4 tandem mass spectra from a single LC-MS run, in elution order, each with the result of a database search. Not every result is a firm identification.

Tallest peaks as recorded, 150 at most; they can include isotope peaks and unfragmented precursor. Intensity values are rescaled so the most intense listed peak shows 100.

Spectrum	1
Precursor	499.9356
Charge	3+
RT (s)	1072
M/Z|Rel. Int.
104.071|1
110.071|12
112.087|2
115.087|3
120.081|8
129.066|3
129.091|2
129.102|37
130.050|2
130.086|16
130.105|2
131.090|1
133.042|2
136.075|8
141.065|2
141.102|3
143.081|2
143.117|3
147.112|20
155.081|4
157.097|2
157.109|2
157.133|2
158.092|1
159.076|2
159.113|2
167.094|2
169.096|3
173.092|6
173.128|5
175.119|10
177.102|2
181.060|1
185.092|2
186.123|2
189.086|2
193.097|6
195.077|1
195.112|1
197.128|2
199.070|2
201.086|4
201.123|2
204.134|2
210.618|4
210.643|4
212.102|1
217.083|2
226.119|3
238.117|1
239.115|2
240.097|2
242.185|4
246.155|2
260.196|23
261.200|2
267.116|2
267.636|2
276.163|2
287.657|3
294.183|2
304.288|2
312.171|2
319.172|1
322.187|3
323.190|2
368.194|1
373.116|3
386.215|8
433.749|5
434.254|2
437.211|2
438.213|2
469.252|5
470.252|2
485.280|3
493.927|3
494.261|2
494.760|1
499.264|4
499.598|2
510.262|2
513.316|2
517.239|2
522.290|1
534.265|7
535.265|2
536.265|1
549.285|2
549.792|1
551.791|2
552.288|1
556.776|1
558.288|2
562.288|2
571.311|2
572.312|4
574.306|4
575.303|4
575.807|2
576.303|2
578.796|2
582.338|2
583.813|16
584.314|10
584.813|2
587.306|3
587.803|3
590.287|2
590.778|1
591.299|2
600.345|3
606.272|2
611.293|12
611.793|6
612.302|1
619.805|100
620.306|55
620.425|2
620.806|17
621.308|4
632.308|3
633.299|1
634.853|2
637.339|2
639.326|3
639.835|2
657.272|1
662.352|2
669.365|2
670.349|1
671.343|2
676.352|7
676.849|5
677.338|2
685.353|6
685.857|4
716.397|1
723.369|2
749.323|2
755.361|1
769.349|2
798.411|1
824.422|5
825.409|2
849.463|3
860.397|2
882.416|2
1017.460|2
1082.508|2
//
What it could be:
1. RGPTGLQRPC[Carbamidomethyl]DLK (prob. 95%)
Formula: C62H108N22O19S
Explained intensity: 53%
Residues whose order the peaks leave open: G2-G5, Q7-R8, P9-C10
Peak identities: y1 at 147.112, y2 at 260.196, y5 at 632.308, y12++ at 671.343, b5 at 469.252, b6 at 582.338, b8++ at 433.749, b10++ at 562.288, b11++ at 619.805, b12++ at 676.352, y1-H2O at 129.102, y1-NH3 at 130.086, y2-H2O at 242.185, y4-H2O at 517.239, y12-H2O++ at 662.352, b8-NH3 at 849.463, b11-NH3++ at 611.293, precursor-H2O+++ at 493.927, TG-H2O internal at 141.065, GP internal at 155.081, TG internal at 159.076, PC[Carbamidomethyl]D internal at 373.116, R-NH3 immonium at 112.087, C(cam) immonium at 133.042, y1-H2O M+1 at 130.105, y1-NH3 M+1 at 131.090, y2 M+1 at 261.200, b8++ M+1 at 434.254, b5 M+1 at 470.252, precursor-H2O+++ M+1 at 494.261, b11-NH3++ M+1 at 611.793, b11++ M+1 at 620.306, b11++ M+2 at 620.806, b11++ M+3 at 621.308, b12++ M+1 at 676.849

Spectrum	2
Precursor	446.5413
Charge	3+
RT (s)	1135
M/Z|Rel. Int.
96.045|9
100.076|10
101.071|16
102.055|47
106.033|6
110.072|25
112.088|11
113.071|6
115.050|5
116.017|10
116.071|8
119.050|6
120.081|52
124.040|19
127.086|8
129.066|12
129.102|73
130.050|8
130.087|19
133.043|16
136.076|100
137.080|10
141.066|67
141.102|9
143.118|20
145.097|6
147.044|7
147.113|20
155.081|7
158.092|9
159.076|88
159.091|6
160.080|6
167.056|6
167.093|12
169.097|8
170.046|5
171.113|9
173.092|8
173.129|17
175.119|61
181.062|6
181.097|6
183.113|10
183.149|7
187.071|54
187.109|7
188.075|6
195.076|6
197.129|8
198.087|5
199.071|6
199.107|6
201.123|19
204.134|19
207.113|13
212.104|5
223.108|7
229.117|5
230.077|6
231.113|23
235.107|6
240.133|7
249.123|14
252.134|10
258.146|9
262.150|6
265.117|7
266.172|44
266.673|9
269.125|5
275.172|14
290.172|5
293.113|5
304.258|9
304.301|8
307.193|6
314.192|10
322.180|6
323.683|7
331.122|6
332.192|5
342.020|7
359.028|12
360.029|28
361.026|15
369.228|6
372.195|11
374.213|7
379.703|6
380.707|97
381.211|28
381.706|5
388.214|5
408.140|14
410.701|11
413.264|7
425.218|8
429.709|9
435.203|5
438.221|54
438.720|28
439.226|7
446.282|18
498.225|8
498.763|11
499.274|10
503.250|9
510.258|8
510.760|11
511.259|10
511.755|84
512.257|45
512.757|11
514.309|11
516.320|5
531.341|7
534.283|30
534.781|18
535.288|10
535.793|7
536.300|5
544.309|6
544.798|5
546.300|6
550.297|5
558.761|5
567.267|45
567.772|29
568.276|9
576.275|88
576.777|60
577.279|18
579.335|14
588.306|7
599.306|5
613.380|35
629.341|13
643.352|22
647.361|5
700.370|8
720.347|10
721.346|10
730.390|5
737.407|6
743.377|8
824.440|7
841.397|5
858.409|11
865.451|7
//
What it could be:
1. GEEFDNDTVRR (prob. 99%)
Formula: C54H84N18O22
Explained intensity: 47%
Residues whose order the peaks leave open: G1-E2, T8-R10
Peak identities: y1 at 175.119, y4 at 531.341, y4++ at 266.172, y5++ at 323.683, y6++ at 380.707, y7++ at 438.221, y8++ at 511.755, y9++ at 576.275, b2 at 187.071, y1-NH3 at 158.092, y2-NH3 at 314.192, y3-NH3 at 413.264, y4-NH3 at 514.309, y5-NH3 at 629.341, y6-NH3 at 743.377, y6-NH3++ at 372.195, y7-NH3 at 858.409, y7-NH3++ at 429.709, y9-H2O++ at 567.267, a2 at 159.076, TV-CO internal at 173.129, TV-H2O internal at 183.113, TV internal at 201.123, DN internal at 230.077, E immonium at 102.055, R-NH3 immonium at 112.088, F immonium at 120.081, a2 M+1 at 160.080, b2 M+1 at 188.075, y4++ M+1 at 266.673, y6++ M+1 at 381.211, y7++ M+1 at 438.720, y7++ M+2 at 439.226, y8++ M+1 at 512.257, y8++ M+2 at 512.757, y9-H2O++ M+1 at 567.772, y9-H2O++ M+2 at 568.276, y9++ M+1 at 576.777, y9++ M+2 at 577.279

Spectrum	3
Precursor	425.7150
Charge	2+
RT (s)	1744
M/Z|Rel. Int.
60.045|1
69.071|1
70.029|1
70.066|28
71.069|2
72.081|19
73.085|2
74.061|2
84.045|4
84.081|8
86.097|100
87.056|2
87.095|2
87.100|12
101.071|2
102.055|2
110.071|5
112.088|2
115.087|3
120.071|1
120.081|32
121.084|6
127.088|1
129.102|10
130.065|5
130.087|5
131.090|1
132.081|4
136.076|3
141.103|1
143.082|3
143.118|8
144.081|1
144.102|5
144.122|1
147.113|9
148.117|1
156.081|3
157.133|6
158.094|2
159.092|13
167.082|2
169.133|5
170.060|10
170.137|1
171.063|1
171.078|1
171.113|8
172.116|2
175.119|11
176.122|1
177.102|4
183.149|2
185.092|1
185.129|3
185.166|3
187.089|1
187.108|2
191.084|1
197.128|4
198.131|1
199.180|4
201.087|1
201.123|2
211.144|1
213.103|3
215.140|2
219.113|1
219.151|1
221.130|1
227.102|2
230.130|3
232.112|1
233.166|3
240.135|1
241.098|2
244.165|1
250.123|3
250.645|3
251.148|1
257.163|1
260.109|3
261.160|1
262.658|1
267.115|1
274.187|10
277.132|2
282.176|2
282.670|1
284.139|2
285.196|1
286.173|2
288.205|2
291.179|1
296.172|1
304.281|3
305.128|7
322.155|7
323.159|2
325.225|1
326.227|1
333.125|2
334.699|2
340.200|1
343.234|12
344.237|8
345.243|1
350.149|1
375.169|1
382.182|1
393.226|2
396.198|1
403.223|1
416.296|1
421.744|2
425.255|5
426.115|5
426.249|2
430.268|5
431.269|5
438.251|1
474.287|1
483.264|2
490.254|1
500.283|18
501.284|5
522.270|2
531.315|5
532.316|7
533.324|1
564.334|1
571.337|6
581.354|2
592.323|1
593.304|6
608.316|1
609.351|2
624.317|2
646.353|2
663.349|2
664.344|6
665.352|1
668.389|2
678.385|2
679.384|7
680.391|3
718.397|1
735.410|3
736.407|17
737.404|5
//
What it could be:
1. WAAEFAR (prob. 85%)
2. something else (prob. 15%)
Formula: C40H55N11O10
Explained intensity: 14%
Residues whose order the peaks leave open: F5-A6
Peak identities: y1 at 175.119, y3 at 393.226, y4 at 522.270, y5 at 593.304, y6 at 664.344, y1-NH3 at 158.094, a2 at 230.130, E-H2O immonium at 84.045, E immonium at 102.055, R-NH3 immonium at 112.088, F immonium at 120.081, W immonium at 159.092, F immonium M+1 at 121.084, y1 M+1 at 176.122, y6 M+1 at 665.352
Another precursor seems to contribute: LGFTSPVK (2+), giving y1 at 147.113, b2 at 171.113, y3 at 343.234, y4 at 430.268, y5 at 531.315, y6 at 678.385, y7 at 735.410

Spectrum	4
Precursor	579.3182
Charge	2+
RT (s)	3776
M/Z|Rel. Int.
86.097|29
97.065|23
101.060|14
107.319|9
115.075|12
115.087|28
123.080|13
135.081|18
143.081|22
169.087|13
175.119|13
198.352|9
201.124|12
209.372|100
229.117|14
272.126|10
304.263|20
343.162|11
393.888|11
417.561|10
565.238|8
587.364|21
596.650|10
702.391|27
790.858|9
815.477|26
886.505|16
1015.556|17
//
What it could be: unknown

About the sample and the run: Sampled organism(s): Toxoplasma gondii GT1. Sample details: material: tachyzoites. Digestion protease: trypsin. Instrument of acquisition: Q Exactive.